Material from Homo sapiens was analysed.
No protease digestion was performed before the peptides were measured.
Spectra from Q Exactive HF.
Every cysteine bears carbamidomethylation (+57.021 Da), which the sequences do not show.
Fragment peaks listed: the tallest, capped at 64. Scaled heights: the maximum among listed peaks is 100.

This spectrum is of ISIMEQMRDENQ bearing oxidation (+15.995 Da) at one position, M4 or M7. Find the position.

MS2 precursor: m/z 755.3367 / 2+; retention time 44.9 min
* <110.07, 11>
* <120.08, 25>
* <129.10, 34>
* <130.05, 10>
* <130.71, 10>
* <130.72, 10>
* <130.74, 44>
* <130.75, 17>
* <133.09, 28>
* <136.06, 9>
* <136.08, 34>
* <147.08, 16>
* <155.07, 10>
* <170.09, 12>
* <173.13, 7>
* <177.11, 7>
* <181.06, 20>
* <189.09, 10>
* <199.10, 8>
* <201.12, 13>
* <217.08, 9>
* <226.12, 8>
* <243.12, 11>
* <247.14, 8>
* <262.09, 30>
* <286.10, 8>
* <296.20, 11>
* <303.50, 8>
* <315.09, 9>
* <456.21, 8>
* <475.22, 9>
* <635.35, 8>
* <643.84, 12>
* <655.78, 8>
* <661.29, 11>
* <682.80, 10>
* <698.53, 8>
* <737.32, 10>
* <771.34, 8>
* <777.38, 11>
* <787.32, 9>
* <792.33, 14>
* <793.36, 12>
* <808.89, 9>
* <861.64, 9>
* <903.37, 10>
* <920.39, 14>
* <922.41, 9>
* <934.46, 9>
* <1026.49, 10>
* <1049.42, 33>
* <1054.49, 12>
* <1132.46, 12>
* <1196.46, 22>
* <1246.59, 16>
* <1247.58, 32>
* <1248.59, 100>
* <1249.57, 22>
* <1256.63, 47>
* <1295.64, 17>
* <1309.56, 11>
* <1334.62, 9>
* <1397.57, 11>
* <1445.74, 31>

Ion evidence (y6 at 792.33, y7 at 920.39 and y8 at 1049.42) fits M4, not M7. The residue carrying it is M4: ISIM(ox)EQMRDENQ.

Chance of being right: 99%
Explained peaks: 130.05: y1-NH3; 147.08: y1; 173.13: a2; 201.12: b2; 296.20: b3-H2O; 661.29: y5; 792.33: y6; 903.37: y7-NH3; 920.39: y7; 1049.42: y8; 1132.46: y9-CH4SO; 1196.46: y9; 1249.57: b10; 1309.56: y10